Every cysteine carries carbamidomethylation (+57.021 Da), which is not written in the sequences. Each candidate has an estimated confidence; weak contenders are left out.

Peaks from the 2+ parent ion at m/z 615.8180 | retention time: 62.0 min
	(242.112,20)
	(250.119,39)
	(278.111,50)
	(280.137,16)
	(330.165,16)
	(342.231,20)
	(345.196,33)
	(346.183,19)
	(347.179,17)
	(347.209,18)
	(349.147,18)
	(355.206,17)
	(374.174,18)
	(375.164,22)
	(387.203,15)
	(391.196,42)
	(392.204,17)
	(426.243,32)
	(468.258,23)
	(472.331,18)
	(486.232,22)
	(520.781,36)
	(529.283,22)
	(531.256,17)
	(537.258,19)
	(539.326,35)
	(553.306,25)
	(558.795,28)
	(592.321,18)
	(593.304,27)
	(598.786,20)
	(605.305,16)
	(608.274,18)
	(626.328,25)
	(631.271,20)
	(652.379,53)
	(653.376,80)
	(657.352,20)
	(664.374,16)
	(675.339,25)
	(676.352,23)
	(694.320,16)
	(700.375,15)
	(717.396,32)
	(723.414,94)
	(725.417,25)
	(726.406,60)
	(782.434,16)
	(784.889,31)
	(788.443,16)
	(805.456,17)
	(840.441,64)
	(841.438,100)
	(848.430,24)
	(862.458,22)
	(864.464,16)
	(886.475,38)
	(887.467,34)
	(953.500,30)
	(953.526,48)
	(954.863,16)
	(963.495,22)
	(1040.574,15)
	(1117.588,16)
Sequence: NYIDWLAAHK [firm, 99%]
Monoisotopic mass: 1229.6193 Da
Error: +1.7 ppm
Bond coverage: 7 of 9
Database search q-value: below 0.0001
Labelled peaks: 355.206 y3+; 426.243 y4+; 539.326 y5+; 725.417 y6+; 840.441 y7+; 953.526 y8+; 558.795 y9++; 278.111 b2+; 391.196 b3+; 468.258 y8-H2O++; 374.174 b3-NH3+; 250.119 a2+; 280.137 int. AAH; 486.232 int. DWLA

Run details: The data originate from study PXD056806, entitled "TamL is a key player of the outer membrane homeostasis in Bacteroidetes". Biological source: Flavobacterium johnsoniae. The sample: medium: CYE medium. Cleaved with trypsin. Instrument | timsTOF Pro.